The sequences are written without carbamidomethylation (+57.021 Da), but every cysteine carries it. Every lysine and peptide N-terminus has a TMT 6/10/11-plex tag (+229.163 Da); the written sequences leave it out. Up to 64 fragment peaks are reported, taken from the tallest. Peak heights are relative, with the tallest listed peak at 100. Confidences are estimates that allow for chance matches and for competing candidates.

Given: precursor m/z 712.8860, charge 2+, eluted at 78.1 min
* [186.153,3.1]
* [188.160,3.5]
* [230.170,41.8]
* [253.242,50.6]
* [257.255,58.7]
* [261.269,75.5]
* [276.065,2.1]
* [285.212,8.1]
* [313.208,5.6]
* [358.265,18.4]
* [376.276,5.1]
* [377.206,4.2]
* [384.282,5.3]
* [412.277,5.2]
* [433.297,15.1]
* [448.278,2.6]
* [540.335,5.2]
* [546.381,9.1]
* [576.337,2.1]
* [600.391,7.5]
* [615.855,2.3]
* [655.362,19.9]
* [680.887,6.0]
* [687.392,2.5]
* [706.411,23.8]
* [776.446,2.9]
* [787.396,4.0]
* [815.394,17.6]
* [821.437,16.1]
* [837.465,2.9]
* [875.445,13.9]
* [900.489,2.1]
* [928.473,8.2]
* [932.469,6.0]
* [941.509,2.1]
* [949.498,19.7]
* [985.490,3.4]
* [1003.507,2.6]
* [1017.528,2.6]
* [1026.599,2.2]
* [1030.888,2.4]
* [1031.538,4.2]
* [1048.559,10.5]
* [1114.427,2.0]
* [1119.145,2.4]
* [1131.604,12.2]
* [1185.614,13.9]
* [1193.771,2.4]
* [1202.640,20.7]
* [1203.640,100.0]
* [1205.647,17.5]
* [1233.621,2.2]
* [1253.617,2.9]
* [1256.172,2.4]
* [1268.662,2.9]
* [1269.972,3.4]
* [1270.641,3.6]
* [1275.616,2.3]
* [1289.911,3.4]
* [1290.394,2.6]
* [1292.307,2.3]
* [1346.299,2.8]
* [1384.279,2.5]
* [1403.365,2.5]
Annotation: y1 = 376.276; y2 = 433.297; y3 = 546.381; y4 = 706.411; y5 = 821.437; y6 = 949.498; y7 = 1048.559; b1 = 377.206; y1-H2O = 358.265; y6-NH3 = 932.469; y7-NH3 = 1031.538; b2-CH4SO = 412.277; b3-CH4SO = 540.335; b4-CH4SO = 655.362; b5-CH4SO = 815.394; b6-CH4SO = 928.473; a2 = 448.278; a3 = 576.337; p-CH4SO²⁺ = 680.887; intact tag = 230.170
First choice: M[Oxidation]VQDCIGK 0.80; M[Oxidation]VQDCLGK 0.20

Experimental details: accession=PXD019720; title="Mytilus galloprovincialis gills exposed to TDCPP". Taxon: Mytilus galloprovincialis. Recorded for this sample: run type: fraction series; material: gills; mixed conditions: control, solvent control (acetone) and TDCPP 10 µg/L at 7 and 28 days; extract: high pH reversed-phase peptide fraction; fraction: fraction 5. The peptides come from proteins digested with trypsin. Spectra from LTQ Orbitrap Elite.